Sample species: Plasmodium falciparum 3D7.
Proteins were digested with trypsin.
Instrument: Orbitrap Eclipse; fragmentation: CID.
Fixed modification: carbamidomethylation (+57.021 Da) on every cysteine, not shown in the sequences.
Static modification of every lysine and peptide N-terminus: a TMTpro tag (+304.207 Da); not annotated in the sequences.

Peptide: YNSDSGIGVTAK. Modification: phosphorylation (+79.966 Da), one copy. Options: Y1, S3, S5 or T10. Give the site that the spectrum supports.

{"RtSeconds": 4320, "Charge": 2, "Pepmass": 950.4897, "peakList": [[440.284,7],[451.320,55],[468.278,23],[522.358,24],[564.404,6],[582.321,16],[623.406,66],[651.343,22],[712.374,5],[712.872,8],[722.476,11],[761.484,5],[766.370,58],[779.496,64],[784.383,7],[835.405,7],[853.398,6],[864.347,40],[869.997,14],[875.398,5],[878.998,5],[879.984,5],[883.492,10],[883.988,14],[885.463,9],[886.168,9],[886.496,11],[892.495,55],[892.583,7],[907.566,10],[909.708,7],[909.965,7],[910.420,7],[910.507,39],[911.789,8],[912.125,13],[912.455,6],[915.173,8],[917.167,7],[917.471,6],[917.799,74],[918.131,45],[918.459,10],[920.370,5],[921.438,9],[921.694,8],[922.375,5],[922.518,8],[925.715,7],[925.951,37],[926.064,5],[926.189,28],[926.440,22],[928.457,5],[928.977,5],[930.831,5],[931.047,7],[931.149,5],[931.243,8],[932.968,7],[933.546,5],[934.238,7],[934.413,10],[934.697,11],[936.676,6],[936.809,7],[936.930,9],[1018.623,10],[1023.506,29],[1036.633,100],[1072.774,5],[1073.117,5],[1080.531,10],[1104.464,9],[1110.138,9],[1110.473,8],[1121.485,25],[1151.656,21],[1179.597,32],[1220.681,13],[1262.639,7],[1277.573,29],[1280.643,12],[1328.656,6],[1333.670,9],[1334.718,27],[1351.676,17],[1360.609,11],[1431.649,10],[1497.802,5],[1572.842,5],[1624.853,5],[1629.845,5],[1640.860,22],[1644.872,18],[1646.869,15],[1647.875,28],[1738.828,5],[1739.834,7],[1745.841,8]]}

S3 bears the modification, and the peptide is YNS[Phospho]DSGIGVTAK. b(1) at 468.278 and b(2) at 582.321: consistent with S3, not with Y1. b(4) at 864.347, y(8) at 1036.633 and y(9) at 1151.656: consistent with S3, not with S5. Take y(3) at 623.406, y(5) at 779.496 and y(8) at 1036.633: this evidence fits S3 and not T10.

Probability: 0.99
Labelled peaks:
440.284,a(1)
451.320,y(1)
468.278,b(1)
522.358,y(2)
582.321,b(2)
623.406,y(3)
651.343,b(3)-H3PO4
722.476,y(4)
761.484,y(5)-H2O
766.370,b(4)-H3PO4
779.496,y(5)
853.398,b(5)-H3PO4
864.347,b(4)
892.583,y(6)
910.420,b(6)-H3PO4
1018.623,y(8)-H2O
1023.506,b(7)-H3PO4
1036.633,y(8)
1080.531,b(8)-H3PO4
1104.464,b(7)-NH3
1121.485,b(7)
1151.656,y(9)
1179.597,b(9)-H3PO4
1220.681,y(10)-H3PO4
1277.573,b(9)
1280.643,b(10)-H3PO4
1334.718,y(11)-H3PO4
1351.676,b(11)-H3PO4
1360.609,b(10)-H2O
1431.649,b(11)-H2O